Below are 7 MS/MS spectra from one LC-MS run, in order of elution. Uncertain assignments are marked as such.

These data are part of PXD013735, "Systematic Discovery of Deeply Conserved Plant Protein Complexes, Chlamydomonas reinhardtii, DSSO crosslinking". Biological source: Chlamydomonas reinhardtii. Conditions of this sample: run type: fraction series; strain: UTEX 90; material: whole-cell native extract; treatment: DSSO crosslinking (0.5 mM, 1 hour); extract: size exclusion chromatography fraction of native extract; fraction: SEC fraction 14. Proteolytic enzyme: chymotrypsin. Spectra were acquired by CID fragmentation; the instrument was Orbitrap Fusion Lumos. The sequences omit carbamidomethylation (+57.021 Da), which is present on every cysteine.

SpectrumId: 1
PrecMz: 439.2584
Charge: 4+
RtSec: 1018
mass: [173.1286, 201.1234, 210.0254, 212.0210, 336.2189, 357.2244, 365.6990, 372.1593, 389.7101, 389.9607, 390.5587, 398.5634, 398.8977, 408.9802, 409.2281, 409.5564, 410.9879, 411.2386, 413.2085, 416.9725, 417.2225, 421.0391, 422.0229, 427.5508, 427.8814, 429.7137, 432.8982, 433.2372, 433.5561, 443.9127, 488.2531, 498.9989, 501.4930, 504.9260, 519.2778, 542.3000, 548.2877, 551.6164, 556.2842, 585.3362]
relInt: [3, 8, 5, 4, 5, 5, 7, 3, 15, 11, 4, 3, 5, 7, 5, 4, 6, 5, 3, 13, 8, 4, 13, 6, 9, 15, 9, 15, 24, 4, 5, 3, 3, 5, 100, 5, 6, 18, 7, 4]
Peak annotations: nothing assigned
Sequences that fit: no reliable match

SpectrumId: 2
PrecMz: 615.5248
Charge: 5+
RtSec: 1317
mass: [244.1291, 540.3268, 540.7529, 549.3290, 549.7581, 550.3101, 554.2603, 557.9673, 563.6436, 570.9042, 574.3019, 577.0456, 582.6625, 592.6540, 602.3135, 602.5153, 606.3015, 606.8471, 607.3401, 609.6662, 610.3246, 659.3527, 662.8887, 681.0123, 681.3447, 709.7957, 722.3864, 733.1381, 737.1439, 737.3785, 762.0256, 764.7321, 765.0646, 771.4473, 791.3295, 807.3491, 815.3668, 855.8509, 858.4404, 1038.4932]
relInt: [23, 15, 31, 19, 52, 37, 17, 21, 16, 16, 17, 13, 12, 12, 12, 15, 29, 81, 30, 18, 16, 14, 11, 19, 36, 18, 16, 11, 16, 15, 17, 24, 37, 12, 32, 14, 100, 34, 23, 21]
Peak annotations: y24³⁺ at 858.44, b8 at 771.45, b11²⁺ +KEA at 550.31, b13²⁺ +PK at 662.89, b19³⁺ at 681.01, y14-H2O²⁺ at 737.38, b19³⁺+i at 681.34
Sequences that fit: {"GTSRVAAKKEAPKEEEEEAPAPKKAAGFF": "60%"}

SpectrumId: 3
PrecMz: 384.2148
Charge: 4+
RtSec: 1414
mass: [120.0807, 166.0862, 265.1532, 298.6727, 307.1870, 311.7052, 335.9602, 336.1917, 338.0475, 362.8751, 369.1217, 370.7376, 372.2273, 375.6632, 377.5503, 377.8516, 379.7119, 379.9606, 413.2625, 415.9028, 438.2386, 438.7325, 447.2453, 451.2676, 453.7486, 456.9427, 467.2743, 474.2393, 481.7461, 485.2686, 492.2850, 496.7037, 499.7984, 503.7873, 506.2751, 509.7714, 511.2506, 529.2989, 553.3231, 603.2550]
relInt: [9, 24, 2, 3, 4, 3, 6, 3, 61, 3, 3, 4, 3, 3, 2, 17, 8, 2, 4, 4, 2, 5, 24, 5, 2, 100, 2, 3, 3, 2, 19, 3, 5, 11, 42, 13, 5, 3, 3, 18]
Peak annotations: y7²⁺ at 447.25, y8²⁺ +I at 503.79, y8³⁺ at 336.19, y9²⁺ +V at 553.32, b9²⁺ at 506.28, y7-H2O²⁺ at 438.24, y7-NH3²⁺ at 438.73, b2-H2O²⁺ at 120.08, b5-NH3 at 511.25, precursor-H2O⁴⁺ at 379.71, precursor-NH3⁴⁺ at 379.96
Sequences that fit: {"QKGDVIQLERKGY": "85%"}

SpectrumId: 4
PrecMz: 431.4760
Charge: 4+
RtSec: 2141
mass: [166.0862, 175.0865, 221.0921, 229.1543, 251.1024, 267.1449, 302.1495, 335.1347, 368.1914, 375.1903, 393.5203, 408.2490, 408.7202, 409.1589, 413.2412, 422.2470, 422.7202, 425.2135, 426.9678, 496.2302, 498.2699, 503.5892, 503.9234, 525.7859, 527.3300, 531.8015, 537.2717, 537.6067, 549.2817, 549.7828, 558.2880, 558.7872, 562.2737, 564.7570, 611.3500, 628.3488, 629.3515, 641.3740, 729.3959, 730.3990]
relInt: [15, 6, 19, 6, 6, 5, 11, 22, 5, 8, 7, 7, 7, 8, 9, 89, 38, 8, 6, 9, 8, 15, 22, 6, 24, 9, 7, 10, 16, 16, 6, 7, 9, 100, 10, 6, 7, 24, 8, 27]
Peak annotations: nothing assigned
Sequences that fit: no peptide assigned

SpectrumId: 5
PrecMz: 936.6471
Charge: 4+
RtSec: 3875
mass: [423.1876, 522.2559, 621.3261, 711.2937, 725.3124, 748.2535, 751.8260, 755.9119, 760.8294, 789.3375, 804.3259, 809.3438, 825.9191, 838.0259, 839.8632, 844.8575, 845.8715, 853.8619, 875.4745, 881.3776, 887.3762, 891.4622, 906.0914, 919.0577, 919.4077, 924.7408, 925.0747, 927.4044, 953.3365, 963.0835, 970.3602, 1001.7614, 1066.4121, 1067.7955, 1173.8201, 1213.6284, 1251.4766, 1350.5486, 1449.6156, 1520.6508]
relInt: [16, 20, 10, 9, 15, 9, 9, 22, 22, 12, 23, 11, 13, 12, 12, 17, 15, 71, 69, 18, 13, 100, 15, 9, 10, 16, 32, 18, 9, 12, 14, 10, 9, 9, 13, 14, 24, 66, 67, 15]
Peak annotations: b14 at 1350.55, b16 +AV at 1520.65, b32³⁺ at 1067.80
Sequences that fit: {"LGGDM(ox)CDEVAGGTAAVGGTMQEASTCRSSDRGTFEF": "40%", "LGGDMCDEVAGGTAAVGGTM(ox)QEASTCRSSDRGTFEF": "15%"}

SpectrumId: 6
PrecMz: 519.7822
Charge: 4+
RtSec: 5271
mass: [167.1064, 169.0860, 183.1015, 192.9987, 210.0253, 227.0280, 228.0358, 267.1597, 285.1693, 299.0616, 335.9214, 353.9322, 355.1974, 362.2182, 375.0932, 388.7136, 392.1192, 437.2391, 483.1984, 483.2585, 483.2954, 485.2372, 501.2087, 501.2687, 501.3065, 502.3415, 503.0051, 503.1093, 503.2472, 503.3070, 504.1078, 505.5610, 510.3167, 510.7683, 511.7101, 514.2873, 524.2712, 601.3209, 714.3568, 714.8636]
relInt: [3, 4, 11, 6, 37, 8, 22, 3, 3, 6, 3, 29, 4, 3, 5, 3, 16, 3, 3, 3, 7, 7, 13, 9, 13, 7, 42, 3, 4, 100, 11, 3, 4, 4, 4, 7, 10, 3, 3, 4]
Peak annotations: nothing assigned
Sequences that fit: no peptide assigned

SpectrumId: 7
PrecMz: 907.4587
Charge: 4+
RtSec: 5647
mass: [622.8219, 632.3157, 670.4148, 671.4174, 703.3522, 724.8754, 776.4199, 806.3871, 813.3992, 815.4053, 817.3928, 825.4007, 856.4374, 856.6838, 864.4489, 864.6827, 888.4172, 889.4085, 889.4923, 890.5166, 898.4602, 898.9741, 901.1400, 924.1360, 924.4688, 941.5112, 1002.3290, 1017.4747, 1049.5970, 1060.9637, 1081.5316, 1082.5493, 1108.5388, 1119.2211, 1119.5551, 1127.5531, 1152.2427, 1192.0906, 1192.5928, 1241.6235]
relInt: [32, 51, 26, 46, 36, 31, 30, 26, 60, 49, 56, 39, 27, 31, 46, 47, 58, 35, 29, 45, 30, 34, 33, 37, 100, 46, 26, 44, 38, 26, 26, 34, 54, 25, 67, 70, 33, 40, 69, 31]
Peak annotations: y5 at 632.32, y6 +A at 703.35, y7 +N at 817.39, y9 +EA at 1017.47, y11²⁺ +VK at 622.82, y25³⁺ at 924.14, y29³⁺ at 1081.53, y30³⁺ +L at 1119.22, y31³⁺ +V at 1152.24, b22²⁺ at 1192.09, b23²⁺ +V at 1241.62, y25³⁺+i at 924.47, y30³⁺+i at 1119.56, b22²⁺+i at 1192.59
Sequences that fit: {"TAVLDELDQLGSEGARRVEVDEVKEANAAAREW": "90%"}